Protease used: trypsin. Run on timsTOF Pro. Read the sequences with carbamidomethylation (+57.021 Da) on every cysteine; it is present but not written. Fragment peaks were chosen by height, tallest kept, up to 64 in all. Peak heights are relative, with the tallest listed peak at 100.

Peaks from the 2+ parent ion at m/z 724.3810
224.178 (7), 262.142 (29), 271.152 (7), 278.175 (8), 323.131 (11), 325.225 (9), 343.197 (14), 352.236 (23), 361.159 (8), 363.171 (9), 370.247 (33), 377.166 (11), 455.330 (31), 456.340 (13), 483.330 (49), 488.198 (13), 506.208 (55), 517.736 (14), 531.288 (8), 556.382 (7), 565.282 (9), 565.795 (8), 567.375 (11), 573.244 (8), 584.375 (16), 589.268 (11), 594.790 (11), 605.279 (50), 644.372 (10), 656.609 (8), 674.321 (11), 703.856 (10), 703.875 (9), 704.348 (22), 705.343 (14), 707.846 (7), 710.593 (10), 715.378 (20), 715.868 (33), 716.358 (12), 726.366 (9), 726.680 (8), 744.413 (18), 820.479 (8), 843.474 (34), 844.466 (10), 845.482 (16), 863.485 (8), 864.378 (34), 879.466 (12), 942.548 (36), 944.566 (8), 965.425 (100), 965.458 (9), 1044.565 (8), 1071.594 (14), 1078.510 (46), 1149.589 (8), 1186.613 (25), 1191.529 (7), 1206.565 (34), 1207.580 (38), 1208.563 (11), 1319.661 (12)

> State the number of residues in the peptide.
Its length is 12 residues.

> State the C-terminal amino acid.
K = lysine.

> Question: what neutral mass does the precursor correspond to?
A neutral mass of 1446.747 Da follows from (m/z − 1.00728) × 2.

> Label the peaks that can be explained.
- 262.142: y2 +DK
- 377.166: y3 +D
- 506.208: y4 +E
- 605.279: y5 +V
- 704.348: y6 +V
- 864.378: y7 +C
- 965.425: y8 +T
- 1078.510: y9 +I
- 1206.565: y10 +Q
- 1319.661: y11 +L
- 370.247: b3 +KLQ
- 483.330: b4 +I
- 584.375: b5 +T
- 744.413: b6 +C
- 843.474: b7 +V
- 942.548: b8 +V
- 1071.594: b9 +E
- 1186.613: b10 +D
- 488.198: y4-18
- 594.790: y10-18^2+
- 224.178: b2-18
- 352.236: b3-18
- 556.382: a5
- 715.378: prec-18^2+
- 715.868: prec-17^2+
- 343.197: internal QIT

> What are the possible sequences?
1) KLQITCVVEDDK | 99%

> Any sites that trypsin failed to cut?
After K1; 1 in total.

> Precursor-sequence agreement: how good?
The error is +5.9 ppm relative to the theoretical m/z of 724.3767.

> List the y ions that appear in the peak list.
y2, y3, y4, y5, y6, y7, y8, y9, y10 and y11.

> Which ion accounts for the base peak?
m/z: 965.425 | Ion: y8 | Description: the last 8 residues (TCVVEDDK), charge 1+